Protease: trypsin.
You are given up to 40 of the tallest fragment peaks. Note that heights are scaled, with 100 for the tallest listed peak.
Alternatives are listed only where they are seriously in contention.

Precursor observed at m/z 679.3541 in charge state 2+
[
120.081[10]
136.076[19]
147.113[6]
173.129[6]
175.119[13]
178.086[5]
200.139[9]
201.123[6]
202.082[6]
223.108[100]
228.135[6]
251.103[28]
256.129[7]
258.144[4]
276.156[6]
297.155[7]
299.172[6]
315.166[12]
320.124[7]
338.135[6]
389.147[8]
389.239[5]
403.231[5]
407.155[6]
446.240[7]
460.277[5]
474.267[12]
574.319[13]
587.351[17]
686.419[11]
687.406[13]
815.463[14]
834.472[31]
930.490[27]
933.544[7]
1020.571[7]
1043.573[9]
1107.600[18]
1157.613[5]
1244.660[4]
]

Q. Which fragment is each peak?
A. 147.113 = y1 +K, 276.156 = y2 +E, 389.239 = y3 +L, 460.277 = y4 +A, 574.319 = y5 +N, 687.406 = y6 +I, 834.472 = y7 +F, 933.544 = y8 +V, 1020.571 = y9 +S, 1107.600 = y10 +S, 251.103 = b2 +SY, 338.135 = b3 +S, 258.144 = y2-18, 320.124 = b3-18, 407.155 = b4-18, 223.108 = a2, 200.139 = int(IN-28), 228.135 = int(IN), 299.172 = int(INA), 446.240 = int(FINA), 120.081 = Imm-F, 136.076 = Imm-Y

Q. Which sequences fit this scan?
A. {"SYSSVFINALEK": "99%"}
Probably co-isolated: LSNLDEVLALDR/2 at m/z 679.37, with 175.119 = y1, 201.123 = b2, 315.166 = b3, 403.231 = y3, 474.267 = y4, 587.351 = y5, 686.419 = y6, 815.463 = y7, 930.490 = y8, 1043.573 = y9, 1157.613 = y10